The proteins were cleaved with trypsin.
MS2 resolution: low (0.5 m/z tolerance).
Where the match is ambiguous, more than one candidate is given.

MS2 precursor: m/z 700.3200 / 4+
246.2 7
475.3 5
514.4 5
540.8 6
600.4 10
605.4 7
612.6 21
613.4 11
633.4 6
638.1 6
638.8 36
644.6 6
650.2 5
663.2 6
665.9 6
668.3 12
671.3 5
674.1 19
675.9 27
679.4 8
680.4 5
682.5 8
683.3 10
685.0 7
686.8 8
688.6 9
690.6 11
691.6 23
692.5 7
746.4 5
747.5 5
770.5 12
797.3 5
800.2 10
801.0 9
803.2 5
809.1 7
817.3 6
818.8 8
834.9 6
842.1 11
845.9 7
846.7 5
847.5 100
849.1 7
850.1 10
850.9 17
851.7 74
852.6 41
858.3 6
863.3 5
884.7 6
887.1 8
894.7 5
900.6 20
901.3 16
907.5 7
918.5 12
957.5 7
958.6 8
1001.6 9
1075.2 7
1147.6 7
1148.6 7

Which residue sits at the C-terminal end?
K, lysine.

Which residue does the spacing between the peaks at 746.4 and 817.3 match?
gap=70.9; residue=alanine (A); residue mass=71.0

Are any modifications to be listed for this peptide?
Yes, report carbamidomethylation on C2 and carbamidomethylation on C5.

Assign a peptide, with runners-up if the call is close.
- VC(+57.02)DDC(+57.02)FSTITDEEKAPLATFHDVK | confident

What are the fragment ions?
246.2 y2 | 514.4 y9^2 | 600.4 b10^2 | 650.2 b5 | 668.3 y18^3 | 746.4 y6 | 770.5 y20^3 | 797.3 b6 | 800.2 y14^2 or y7-NH3 | 817.3 y7 | 847.5 y22^3 | 850.9 b14^2 or y15^2 | 900.6 y23^3 | 907.5 y16^2 | 1001.6 y18^2 | 1075.2 y19^2

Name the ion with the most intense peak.
The ion y22^3 gives the peak at m/z 847.5; it corresponds to the last 22 residues (DDCFSTITDEEKAPLATFHDVK), charge 3+.

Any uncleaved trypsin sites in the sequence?
The count is 1, after K14.